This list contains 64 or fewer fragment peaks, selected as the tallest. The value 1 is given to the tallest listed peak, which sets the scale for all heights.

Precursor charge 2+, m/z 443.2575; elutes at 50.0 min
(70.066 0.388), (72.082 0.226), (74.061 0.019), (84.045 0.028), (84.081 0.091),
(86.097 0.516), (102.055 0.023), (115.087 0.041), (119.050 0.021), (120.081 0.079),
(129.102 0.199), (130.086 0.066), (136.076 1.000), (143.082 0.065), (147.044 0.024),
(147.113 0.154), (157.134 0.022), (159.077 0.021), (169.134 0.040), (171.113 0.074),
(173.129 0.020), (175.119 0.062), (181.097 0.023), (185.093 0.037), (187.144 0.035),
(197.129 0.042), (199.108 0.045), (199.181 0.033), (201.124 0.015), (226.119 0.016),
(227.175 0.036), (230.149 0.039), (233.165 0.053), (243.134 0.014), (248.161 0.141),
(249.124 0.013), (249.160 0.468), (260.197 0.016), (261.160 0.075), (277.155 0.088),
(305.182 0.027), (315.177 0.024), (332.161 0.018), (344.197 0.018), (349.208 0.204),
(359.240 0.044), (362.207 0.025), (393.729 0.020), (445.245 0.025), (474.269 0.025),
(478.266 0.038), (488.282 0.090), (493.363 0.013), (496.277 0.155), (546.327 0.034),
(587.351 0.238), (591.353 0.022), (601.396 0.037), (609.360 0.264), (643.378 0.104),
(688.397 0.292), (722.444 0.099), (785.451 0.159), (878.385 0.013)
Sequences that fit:
1. YLLFTTK	almost certain
Modified residues: none
Formula: C44H68N8O11
Theoretical neutral mass: 884.5008 Da
Mass error: -0.3 ppm
Matched intensity: 62%
Bonds covered: 6 of 6
Measured neutral mass: 884.500 Da
Assigned peaks: 74.061: imm(T), 84.081: imm(K-17), 86.097: imm(L/I), 120.081: imm(F), 129.102: y1-18, 130.086: y1-17, 136.076: imm(Y), 147.113: y1, 199.181: int(LL-28), 227.175: int(LL), 230.149: y2-18, 233.165: int(LF-28), 248.161: y2, 249.124: int(FT), 249.160: a2, 261.160: int(LF), 277.155: b2, 305.182: y5^2+, 344.197: int(LFT-18), 349.208: y3, 362.207: int(LFT), 478.266: y4-18, 496.277: y4, 591.353: y5-18, 609.360: y5, 722.444: y6

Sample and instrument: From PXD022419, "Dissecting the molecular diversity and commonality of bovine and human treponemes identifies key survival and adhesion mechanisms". Sample details: organism: Treponema phagedenis; material: cell pellet. Enzyme used for proteolysis: trypsin. Spectra from Q Exactive.